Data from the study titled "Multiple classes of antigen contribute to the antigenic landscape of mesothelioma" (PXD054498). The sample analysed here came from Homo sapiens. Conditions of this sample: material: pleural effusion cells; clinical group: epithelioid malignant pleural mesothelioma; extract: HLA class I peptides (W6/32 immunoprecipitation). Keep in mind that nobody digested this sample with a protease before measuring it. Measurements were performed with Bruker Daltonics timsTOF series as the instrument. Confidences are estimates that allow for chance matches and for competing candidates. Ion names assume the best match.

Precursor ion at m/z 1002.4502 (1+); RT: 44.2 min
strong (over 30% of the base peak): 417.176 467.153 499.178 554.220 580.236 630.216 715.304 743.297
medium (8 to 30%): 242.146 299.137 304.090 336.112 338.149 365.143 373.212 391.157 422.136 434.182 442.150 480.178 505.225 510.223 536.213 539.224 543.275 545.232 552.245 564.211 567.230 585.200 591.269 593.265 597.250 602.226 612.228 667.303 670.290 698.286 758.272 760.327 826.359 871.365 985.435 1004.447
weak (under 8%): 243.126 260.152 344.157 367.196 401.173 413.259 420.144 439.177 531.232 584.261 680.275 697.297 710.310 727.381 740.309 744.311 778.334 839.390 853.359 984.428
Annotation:
y(2) +QL	260.152
y(7)	839.390
b(3) +YYD	442.150
b(4) +G	499.178
b(5) +M	630.216
b(6) +I	743.297
b(7) +Q	871.365
y(2)-H2O	242.146
b(7)-H2O	853.359
a(2)	299.137
a(5)	602.226
a(6)	715.304
p-H2O	984.428
p-NH3	985.435
internal DGM	304.090
internal YDG	336.112
internal DGMI	417.176
internal YDGM	467.153
b(6) M+1	744.311
ID: YYDGMIQL
Confidence in the match: 99%
Formula: C46H67N9O14S
Calculated monoisotopic mass: 1001.4528 Da
Precursor mass error: -9.9 ppm
Cleavages seen: 6 of 7
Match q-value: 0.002
Protein match: Cation-independent mannose-6-phosphate receptor (IGF2R, P11717)
Species: Homo sapiens
Order not fixed by the main ion series: Y2-D3